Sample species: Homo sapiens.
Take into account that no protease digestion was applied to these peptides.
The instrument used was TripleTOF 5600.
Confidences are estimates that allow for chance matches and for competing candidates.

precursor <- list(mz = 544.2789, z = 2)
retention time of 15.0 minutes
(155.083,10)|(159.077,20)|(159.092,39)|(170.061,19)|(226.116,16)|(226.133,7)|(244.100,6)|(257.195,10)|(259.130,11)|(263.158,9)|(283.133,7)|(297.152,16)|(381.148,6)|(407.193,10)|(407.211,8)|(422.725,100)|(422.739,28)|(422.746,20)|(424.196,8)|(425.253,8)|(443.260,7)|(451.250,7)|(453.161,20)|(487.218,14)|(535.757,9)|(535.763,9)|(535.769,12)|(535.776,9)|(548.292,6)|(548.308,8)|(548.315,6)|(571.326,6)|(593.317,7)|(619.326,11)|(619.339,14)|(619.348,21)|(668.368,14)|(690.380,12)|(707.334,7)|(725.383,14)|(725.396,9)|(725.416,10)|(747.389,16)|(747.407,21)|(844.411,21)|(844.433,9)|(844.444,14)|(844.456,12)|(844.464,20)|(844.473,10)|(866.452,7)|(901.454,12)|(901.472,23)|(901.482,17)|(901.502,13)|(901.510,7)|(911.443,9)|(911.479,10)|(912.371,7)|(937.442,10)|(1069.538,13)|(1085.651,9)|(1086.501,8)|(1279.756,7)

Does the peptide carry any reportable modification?
No reportable modification.

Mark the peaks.
y6+ (548.308), y7+ (619.339), y8+ (690.380), y9+ (747.407), y10+ (844.456), y10++ (422.725), y11+ (901.472), y11++ (451.250), b2+ (244.100), b7+ (668.368), b10+ (911.479), y2-H2O+ (159.077), prec-NH3++ (535.769), int(PGA) (226.116), int(PGAA) (297.152), int(PGAAK) (425.253), Imm-W (159.092)

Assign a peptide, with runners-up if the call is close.
WGPGAAKSGVGT (confident, 99%)

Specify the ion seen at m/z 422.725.
The identity of the m/z 422.725 peak is y10++: the last 10 residues (PGAAKSGVGT), charge 2+.

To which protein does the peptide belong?
Transferrin receptor protein 1 (TFRC, P02786), residues 412 to 423.

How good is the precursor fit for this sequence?
The expected m/z is 544.2802, making the error -2.4 ppm.